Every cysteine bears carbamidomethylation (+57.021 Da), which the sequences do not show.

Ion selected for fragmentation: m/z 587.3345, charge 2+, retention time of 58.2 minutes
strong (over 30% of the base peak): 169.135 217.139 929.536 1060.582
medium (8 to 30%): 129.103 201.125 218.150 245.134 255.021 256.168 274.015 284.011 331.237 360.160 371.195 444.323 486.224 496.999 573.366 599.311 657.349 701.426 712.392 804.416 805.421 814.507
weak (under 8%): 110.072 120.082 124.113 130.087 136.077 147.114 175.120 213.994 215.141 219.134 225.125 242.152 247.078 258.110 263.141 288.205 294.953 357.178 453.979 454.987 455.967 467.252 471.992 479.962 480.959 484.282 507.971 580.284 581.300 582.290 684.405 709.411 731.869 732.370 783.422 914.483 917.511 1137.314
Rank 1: IMDLQELLAK [0.99]
Mods: none
Molecular formula: C52H92N12O16S
Calculated monoisotopic mass: 1172.6475 Da
Cleavages seen: 9 of 9
From protein: Protein kinase C-binding protein NELL1 (NELL1, Q92832)
Observed mass: 1172.654 Da
Peak assignments:
ion	m/z
y1-H2O	129.103
y1-NH3	130.087
y1	147.114
y2-NH3	201.125
a2	217.139
y2	218.150
internal LQ	242.152
b2	245.134
internal MD	247.078
internal QE	258.110
y3	331.237
internal DLQ	357.178
b3	360.160
internal LQE	371.195
y4	444.323
internal LQEL	484.282
internal DLQE	486.224
y5	573.366
y6-NH3	684.405
y6	701.426
y7	814.507
y8	929.536
y9	1060.582

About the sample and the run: Sample species: Homo sapiens. These are HCD spectra.